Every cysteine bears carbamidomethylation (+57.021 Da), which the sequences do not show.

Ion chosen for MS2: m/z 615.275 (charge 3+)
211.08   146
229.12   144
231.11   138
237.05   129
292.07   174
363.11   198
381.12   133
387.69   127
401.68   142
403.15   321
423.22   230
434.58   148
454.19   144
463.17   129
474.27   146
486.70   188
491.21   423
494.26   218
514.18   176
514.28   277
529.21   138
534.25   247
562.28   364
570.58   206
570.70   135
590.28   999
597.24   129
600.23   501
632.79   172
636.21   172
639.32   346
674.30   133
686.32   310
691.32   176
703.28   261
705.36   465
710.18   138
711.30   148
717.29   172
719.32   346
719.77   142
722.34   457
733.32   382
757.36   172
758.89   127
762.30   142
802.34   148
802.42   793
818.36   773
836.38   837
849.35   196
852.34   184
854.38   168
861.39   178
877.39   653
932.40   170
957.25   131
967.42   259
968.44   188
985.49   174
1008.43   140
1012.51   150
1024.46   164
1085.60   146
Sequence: KMCAVETGMNNNAFEK - 99%
Monoisotopic mass: 1842.8063 Da; Share of listed intensity explained: 38%; Backbone bonds with an ion: 10 of 15; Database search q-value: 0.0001; Neutral mass: 1842.803 Da; Order taken from the database: K1-A4, F14-E15
Identified fragments:
211.08   146 <none>
229.12   144 <none>
231.11   138 <none>
237.05   129 <none>
292.07   174 <none>
363.11   198 <none>
381.12   133 <none>
387.69   127 <none>
401.68   142 <b7-H2O++>
403.15   321 <b3-NH3>
423.22   230 <y3>
434.58   148 <none>
454.19   144 <none>
463.17   129 <none>
474.27   146 <none>
486.70   188 <none>
491.21   423 <b4>
494.26   218 <y4>
514.18   176 <none>
514.28   277 <none>
529.21   138 <none>
534.25   247 <none>
562.28   364 <a5>
570.58   206 <none>
570.70   135 <none>
590.28   999 <b5>
597.24   129 <none>
600.23   501 <none>
632.79   172 <none>
636.21   172 <none>
639.32   346 <none>
674.30   133 <none>
686.32   310 <none>
691.32   176 <a6>
703.28   261 <none>
705.36   465 <none>
710.18   138 <none>
711.30   148 <b13++>
717.29   172 <none>
719.32   346 <b6>
719.77   142 <none>
722.34   457 <y6>
733.32   382 <none>
757.36   172 <none>
758.89   127 <none>
762.30   142 <none>
802.34   148 <none>
802.42   793 <none>
818.36   773 <none>
836.38   837 <y7>
849.35   196 <b15++>
852.34   184 <none>
854.38   168 <none>
861.39   178 <none>
877.39   653 <b8>
932.40   170 <none>
957.25   131 <none>
967.42   259 <y8>
968.44   188 <none>
985.49   174 <none>
1008.43   140 <b9>
1012.51   150 <none>
1024.46   164 <y9>
1085.60   146 <none>

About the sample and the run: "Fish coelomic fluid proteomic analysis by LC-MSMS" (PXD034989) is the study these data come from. Enzymatic digestion was performed using trypsin. Instrument used: timsTOF Pro.